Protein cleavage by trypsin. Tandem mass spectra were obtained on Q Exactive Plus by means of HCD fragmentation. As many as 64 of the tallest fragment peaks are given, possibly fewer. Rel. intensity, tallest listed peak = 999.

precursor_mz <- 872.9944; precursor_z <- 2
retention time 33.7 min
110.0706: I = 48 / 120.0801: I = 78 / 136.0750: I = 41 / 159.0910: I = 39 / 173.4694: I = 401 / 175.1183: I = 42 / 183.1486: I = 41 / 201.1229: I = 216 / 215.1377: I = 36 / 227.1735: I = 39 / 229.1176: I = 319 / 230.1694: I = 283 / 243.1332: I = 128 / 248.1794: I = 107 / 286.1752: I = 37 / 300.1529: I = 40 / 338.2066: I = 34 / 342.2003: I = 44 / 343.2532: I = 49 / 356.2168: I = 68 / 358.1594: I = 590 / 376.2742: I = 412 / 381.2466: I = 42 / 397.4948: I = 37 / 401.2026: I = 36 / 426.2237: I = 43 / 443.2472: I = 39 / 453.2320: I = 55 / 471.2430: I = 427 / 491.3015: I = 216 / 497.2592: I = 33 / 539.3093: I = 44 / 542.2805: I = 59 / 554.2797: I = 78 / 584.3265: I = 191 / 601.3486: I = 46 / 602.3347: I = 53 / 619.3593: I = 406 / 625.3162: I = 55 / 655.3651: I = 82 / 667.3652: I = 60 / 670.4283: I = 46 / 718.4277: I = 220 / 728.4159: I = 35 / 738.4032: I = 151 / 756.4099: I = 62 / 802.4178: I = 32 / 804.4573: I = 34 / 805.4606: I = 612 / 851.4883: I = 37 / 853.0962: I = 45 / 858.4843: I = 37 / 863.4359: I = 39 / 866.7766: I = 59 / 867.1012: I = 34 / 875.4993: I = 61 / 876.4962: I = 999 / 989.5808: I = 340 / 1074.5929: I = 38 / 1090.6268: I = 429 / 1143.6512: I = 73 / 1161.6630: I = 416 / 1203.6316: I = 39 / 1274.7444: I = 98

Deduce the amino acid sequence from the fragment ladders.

The 2+ precursor ion, m/z 872.9944, has neutral mass 1743.974 Da.

y ladder, starting at 19.018 for water plus a proton, read from the C-terminus:
y1 376.2742: +357.2564 = K(+229.16)
y2 491.3015: +115.0273 = D
y3 619.3593: +128.0578 = Q
y4 718.4277: +99.0684 = V
y5 805.4606: +87.0329 = S
y6 876.4962: +71.0356 = A
y7 989.5808: +113.0846 = L/I
y8 1090.6268: +101.0460 = T
y9 1161.6630: +71.0362 = A
y10 1274.7444: +113.0814 = L/I
From the last y ion to the intact peptide (MH+): 470.24 = an unresolved gap

Take a proton (1.007) as the start and read the b series from the N-terminus:
b2 229.1176: +228.1103 = possibly D + L/I, or E + V, or M + P
b3 358.1594: +129.0418 = E
b4 471.2430: +113.0836 = L/I
b5 584.3265: +113.0835 = L/I
b6 655.3651: +71.0386 = A
b7 756.4099: +101.0448 = T

Putting the steps together: {228.1103}ELLATLASVQDK[+229.1629]. This is not a full sequence. Mass does not tell L from I, so L stands for either.

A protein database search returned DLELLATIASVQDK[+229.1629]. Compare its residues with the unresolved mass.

228.1103 Da is DL, whose residues add up to 228.111.
The peptide's calculated mass is 1743.982 Da.

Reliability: 0.99
Assignments: 876.4962 (y6); 805.4606 (y5); 358.1594 (b3); 1090.6268 (y8); 471.2430 (b4); 1161.6630 (y9); 376.2742 (y1); 619.3593 (y3); 989.5808 (y7); 229.1176 (b2); 230.1694 (whole tag); 718.4277 (y4); 201.1229 (a2); 491.3015 (y2); 584.3265 (b5); 738.4032 (b7-18); 243.1332 (internal-LE); 1274.7444 (y10); 655.3651 (b6); 1143.6512 (y9-18); 356.2168 (internal-LEL); 756.4099 (b7); 453.2320 (b4-18); 602.3347 (y3-17); 601.3486 (y3-18); 443.2472 (a4); 227.1735 (internal-LL); 858.4843 (y6-18); 286.1752 (internal-LAT); 851.4883 (b8-18); 215.1377 (internal-TI); 728.4159 (a7); 338.2066 (internal-LEL-18)